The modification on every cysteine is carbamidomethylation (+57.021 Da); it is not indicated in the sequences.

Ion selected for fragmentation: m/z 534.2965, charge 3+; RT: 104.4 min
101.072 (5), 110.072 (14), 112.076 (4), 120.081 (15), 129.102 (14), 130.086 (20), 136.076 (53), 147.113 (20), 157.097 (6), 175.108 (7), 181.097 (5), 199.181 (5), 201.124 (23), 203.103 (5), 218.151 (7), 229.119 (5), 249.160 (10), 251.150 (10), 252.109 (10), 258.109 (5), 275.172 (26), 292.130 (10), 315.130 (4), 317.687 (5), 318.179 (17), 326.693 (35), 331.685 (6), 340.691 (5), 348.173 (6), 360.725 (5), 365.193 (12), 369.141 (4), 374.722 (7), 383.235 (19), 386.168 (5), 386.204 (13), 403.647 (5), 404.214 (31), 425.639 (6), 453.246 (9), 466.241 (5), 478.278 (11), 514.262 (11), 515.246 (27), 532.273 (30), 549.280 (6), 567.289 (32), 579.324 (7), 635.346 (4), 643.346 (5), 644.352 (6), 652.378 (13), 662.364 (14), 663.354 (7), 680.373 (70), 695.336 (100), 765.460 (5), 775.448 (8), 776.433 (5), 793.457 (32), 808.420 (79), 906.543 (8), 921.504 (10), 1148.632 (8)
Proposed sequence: TTLHNLLLYQEGAK
Assignment confidence: firm
Mods: none
Elemental formula: C72H117N19O22
Theoretical neutral mass: 1599.8621 Da
Error: +3.5 ppm
Interpreted peaks: 101.072: immonium Q | 110.072: immonium H | 129.102: y1-H2O | 130.086: y1-NH3 | 136.076: immonium Y | 147.113: y1 | 175.108: a2 | 201.124: y2-NH3 | 203.103: b2 | 218.151: y2 | 251.150: internal-LH | 252.109: internal-HN | 258.109: internal-QE | 275.172: y3 | 292.130: internal-YQ | 315.130: internal-QEG | 331.685: b6-H2O++ | 340.691: b6++ | 348.173: y6++ | 365.193: internal-LHN | 386.168: internal-QEGA | 386.204: y4-H2O | 404.214: y4 | 453.246: b4 | 466.241: internal-TLHN | 478.278: internal-LHNL | 514.262: y5-H2O | 515.246: y5-NH3 | 532.273: y5 | 549.280: b5-H2O | 567.289: b5 | 643.346: y11++ | 652.378: a6 | 662.364: b6-H2O | 680.373: b6 | 695.336: y6 | 765.460: a7 | 775.448: b7-H2O | 776.433: b7-NH3 | 793.457: b7 | 808.420: y7 | 906.543: b8 | 921.504: y8 | 1148.632: y10

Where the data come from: The sample analysed here came from Homo sapiens. Experimental condition: material: stimulated saliva; extract: LysC and trypsin digest; method: nano-LC C18 reversed phase, Q Exactive HF, top12 DDA HCD. For these spectra the fragmentation method was HCD.